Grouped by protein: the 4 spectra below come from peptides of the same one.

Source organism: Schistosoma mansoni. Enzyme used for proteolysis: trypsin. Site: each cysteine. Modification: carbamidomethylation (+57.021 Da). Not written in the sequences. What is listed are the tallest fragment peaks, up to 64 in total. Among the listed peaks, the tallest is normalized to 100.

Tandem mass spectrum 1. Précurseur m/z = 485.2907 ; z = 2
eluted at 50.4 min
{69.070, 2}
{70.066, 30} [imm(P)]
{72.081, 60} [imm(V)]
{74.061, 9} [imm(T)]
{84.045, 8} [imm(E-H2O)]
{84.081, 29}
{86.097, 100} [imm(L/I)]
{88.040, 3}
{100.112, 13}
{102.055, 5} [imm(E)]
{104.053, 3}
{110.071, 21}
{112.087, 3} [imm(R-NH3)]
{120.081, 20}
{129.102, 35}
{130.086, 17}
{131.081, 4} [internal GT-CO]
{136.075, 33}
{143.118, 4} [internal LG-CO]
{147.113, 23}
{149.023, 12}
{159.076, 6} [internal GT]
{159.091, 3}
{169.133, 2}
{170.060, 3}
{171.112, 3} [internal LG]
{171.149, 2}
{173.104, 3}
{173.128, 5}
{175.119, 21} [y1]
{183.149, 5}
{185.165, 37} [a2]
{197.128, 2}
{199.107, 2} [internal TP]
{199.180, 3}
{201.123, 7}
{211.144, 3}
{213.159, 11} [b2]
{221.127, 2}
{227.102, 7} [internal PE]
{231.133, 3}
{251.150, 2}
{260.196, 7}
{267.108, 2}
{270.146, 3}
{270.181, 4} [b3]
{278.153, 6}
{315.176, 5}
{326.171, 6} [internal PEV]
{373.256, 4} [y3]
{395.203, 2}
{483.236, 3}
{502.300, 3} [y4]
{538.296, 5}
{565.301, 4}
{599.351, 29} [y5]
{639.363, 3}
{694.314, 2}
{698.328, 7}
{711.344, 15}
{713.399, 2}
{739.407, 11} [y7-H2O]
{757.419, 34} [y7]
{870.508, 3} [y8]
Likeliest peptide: VLGTPEVVR
Confidence: 0.99

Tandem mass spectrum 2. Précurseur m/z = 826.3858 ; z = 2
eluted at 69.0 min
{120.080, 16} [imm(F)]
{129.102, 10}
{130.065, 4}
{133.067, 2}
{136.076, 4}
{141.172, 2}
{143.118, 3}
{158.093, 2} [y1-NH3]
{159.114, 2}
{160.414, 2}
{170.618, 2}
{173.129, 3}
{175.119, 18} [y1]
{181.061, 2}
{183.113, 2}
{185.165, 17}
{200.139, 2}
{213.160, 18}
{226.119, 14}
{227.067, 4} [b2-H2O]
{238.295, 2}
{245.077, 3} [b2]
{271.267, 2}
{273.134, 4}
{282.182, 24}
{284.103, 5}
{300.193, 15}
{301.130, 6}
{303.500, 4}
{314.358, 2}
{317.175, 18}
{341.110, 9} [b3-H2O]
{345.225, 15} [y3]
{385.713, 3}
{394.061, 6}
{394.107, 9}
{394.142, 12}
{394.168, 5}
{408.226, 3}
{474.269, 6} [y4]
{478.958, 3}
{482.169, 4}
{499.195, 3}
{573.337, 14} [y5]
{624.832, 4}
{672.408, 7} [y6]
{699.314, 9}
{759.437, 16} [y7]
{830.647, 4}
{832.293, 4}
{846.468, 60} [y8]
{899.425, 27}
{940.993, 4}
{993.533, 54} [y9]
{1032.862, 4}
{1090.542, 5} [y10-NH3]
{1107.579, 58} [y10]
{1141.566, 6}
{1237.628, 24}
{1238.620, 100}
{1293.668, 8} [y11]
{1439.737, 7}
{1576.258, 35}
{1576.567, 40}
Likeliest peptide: EDNWNFSSVVEGLR
Confidence: 0.99

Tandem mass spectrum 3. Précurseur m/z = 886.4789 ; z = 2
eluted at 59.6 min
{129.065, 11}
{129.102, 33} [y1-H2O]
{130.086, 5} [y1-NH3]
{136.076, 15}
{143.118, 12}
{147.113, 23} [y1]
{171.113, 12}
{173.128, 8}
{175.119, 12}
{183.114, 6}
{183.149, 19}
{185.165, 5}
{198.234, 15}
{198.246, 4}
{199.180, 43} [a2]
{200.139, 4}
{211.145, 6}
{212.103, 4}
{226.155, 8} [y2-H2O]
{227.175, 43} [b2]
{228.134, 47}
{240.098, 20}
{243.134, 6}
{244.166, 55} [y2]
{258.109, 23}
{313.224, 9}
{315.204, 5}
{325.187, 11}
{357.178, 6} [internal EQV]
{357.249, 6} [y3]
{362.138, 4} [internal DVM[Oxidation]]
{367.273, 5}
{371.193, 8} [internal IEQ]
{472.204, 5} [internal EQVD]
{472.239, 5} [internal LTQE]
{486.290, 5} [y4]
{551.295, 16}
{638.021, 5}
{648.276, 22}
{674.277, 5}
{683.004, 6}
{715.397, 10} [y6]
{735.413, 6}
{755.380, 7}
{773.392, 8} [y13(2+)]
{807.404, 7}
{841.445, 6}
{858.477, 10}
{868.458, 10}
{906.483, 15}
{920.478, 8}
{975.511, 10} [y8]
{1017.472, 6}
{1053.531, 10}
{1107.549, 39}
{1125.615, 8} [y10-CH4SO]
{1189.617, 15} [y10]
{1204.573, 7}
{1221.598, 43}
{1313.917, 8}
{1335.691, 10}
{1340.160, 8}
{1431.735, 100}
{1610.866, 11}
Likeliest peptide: LIEQVDVM[Oxidation]LTQEIPK
Confidence: 0.99

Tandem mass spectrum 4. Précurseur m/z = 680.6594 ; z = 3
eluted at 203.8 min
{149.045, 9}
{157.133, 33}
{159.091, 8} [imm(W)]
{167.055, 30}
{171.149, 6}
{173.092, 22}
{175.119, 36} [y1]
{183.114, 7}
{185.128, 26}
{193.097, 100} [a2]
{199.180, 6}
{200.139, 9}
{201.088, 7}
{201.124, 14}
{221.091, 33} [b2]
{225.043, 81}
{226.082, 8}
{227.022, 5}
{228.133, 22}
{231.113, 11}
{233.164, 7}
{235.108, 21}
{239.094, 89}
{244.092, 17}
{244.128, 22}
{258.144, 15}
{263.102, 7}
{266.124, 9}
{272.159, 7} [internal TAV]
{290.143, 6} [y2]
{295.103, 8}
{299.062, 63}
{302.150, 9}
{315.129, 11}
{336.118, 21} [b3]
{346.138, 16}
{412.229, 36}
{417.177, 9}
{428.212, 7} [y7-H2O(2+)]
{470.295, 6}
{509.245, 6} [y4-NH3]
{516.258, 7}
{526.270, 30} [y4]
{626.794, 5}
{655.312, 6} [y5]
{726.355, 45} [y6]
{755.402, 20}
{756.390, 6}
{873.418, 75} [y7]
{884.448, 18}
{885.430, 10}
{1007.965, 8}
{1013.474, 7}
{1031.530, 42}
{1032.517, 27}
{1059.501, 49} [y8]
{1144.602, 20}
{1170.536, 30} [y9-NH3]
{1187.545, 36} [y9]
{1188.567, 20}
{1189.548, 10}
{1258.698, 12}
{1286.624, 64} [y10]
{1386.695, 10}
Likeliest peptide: GYDFTAVVQWFAEHVDR
Confidence: 0.99
Likely interfering peptide: LAENISGVILFEETLHQK/3 at m/z 681.04, with 185.128 = b2 | 412.229 = y3 | 755.402 = y6 | 884.448 = y7 | 1144.602 = y9

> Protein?
Eh domain containing/past-1-related (A0A3Q0KCZ7).

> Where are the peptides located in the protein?
EDNWNFSSVVEGLR (8-21), GYDFTAVVQWFAEHVDR (162-178), VLGTPEVVR (237-245), LIEQVDVMLTQEIPK (372-386).

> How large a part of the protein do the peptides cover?
Coverage 12% (55/472 residues).